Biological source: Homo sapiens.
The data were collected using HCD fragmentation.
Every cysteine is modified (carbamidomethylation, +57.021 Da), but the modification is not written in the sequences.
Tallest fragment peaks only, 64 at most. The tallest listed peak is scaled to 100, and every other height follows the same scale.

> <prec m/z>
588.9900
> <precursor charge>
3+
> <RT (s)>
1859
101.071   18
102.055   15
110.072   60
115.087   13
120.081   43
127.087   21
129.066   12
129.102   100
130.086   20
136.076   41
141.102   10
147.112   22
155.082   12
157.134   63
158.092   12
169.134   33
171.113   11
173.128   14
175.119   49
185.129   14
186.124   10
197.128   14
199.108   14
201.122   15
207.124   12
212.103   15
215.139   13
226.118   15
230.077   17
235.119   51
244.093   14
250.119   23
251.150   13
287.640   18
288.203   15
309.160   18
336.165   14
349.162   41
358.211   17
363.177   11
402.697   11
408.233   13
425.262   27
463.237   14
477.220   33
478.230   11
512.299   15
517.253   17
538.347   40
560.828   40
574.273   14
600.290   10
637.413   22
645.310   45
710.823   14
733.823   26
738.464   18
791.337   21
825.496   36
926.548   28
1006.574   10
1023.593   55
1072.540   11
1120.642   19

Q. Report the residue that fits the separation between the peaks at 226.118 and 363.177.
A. The gap amounts to 137.059; the matching residue is histidine (H) at residue mass 137.059.

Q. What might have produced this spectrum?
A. GAPHNPAPPTSTVIHIR
ID confidence: 0.99
Competing matches: nothing close

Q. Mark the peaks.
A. 101.071 = a2; 110.072 = imm. H; 129.066 = b2; 158.092 = y1-NH3; 171.113 = internal PT-CO; 173.128 = internal TV-CO; 175.119 = y1; 199.108 = internal PT; 201.122 = internal TV; 207.124 = internal PH-CO; 212.103 = internal NP; 226.118 = b3; 235.119 = internal PH; 251.150 = internal IH; 287.640 = b6^2; 288.203 = y2; 349.162 = internal PHN; 363.177 = b4; 408.233 = y3-NH3; 425.262 = y3; 477.220 = b5; 512.299 = y9^2; 517.253 = internal PHNPA; 538.347 = y4; 560.828 = y10^2; 574.273 = b6; 637.413 = y5; 645.310 = b7; 738.464 = y6; 825.496 = y7; 926.548 = y8; 1006.574 = y9-NH3; 1023.593 = y9; 1120.642 = y10

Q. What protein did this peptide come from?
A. Interferon-induced transmembrane protein 3 (IFITM3, Q01628), residues 33 to 49.

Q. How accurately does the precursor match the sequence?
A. The m/z calculates to 588.9883, so the error is +2.9 ppm.

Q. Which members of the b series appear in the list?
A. b2, b3, b4, b5, b6 and b7.